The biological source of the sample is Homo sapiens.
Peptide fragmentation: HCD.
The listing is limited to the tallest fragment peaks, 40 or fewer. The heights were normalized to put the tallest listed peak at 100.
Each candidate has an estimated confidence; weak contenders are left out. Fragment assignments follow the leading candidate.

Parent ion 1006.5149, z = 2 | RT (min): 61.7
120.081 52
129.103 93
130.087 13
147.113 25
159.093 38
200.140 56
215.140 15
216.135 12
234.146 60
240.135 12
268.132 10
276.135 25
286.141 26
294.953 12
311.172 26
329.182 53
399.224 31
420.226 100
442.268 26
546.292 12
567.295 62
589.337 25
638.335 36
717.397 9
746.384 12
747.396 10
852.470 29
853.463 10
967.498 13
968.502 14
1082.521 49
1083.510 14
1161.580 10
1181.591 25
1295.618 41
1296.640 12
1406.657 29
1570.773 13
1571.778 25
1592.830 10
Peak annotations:
m/z 120.08: imm F
m/z 129.10: y1-18
m/z 130.09: y1-17
m/z 147.11: y1
m/z 159.09: imm W
m/z 200.14: b2
m/z 215.14: int(TL)
m/z 216.14: y2-18
m/z 234.15: y2
m/z 276.14: int(FQ)
m/z 311.17: b3-18
m/z 329.18: b3
m/z 420.23: y3
m/z 442.27: b4
m/z 567.30: y4
m/z 589.34: b5
m/z 638.34: y5
m/z 717.40: b6
m/z 852.47: y7
m/z 967.50: y8
m/z 968.50: y8 M+1
m/z 1082.52: y9
m/z 1181.59: y10
m/z 1406.66: y12-17
m/z 1570.77: y13
Best match: AKEIFQNVDDTLAFWSK
Match confidence: 0.99
PTMs: none; Molecular formula: C93H138N22O28; Monoisotopic mass: 2011.0051 Da; Error: +5.0 ppm; Explained intensity: 78%; Bonds covered: 14 of 16; From protein: Vitamin K-dependent protein C (PROC, P04070); Protein's organism: Homo sapiens; Order not fixed by the main ion series: A1-K2, T11-L12